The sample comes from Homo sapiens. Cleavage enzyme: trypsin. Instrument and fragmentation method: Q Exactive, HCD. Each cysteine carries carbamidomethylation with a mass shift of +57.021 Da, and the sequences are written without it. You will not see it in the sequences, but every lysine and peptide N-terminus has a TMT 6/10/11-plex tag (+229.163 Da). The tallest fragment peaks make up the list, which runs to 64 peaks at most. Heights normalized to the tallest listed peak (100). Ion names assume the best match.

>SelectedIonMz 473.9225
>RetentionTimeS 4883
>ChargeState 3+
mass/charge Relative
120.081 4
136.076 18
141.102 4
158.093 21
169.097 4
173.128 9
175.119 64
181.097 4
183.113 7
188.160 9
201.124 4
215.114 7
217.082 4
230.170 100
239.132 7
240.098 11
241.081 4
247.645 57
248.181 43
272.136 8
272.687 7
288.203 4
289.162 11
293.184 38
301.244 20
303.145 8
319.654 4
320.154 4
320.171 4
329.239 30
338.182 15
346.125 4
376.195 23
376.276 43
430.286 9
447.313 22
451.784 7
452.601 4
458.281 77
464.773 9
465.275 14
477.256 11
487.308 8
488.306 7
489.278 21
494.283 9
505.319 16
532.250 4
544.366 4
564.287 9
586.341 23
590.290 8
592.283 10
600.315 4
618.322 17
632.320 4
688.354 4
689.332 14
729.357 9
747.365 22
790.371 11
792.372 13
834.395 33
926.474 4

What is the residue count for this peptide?
The peptide has 9 residues.

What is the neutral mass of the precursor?
M = (m/z − 1.00728) × 3 = 1418.746 Da.

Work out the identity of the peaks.
230.170,whole tag
458.281,b2
175.119,y1
247.645,y3^2
329.239,b1
586.341,b3
158.093,y1-NH3
301.244,a1
136.076,Y immonium
689.332,y5-NH3
477.256,y3-NH3
592.283,y4-NH3
494.283,y3
430.286,a2
239.132,y3-NH3^2
532.250,int. PDYR
688.354,y5-H2O
926.474,b6

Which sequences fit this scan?
VEQQPDYRR (prob. 0.90)

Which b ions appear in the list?
b1, b2, b3 and b6.

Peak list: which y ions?
y1 and y3.

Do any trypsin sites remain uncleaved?
1 (after R8).